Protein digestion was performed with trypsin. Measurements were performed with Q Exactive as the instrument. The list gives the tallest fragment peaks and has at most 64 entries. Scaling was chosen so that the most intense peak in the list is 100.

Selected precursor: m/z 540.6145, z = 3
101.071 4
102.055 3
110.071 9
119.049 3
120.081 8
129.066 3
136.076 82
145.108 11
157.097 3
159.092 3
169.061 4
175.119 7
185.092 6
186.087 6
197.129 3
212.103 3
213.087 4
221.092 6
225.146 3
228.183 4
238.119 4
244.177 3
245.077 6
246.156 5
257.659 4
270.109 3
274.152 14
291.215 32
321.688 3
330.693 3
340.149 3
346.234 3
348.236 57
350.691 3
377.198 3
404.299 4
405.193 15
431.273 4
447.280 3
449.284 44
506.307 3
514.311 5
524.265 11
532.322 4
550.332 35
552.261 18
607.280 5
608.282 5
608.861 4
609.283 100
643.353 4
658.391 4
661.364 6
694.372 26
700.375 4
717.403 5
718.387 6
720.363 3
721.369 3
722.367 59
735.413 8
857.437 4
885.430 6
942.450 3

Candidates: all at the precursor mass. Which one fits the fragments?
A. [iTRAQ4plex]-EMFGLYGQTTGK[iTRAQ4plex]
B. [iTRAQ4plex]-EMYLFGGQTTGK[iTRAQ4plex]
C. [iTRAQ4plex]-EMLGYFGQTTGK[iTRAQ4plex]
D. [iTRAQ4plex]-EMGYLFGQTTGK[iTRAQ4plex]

Candidate A, [iTRAQ4plex]-EMFGLYGQTTGK[iTRAQ4plex].

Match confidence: 99%
Fragment annotation: 101.071 [imm. Q], 102.055 [imm. E], 120.081 [imm. F], 136.076 [imm. Y], 145.108 [tag ion], 186.087 [internal-GQ], 221.092 [internal-YG], 225.146 [y3++], 246.156 [a1], 274.152 [b1], 291.215 [y1], 330.693 [y5-H2O++], 348.236 [y2], 377.198 [a2], 405.193 [b2], 431.273 [y3-H2O], 449.284 [y3], 524.265 [a3], 532.322 [y4-H2O], 550.332 [y4], 552.261 [b3], 609.283 [b4], 661.364 [y5-NH3], 694.372 [a5], 717.403 [y6-H2O], 718.387 [y6-NH3], 722.367 [b5], 735.413 [y6], 857.437 [a6], 885.430 [b6], 942.450 [b7]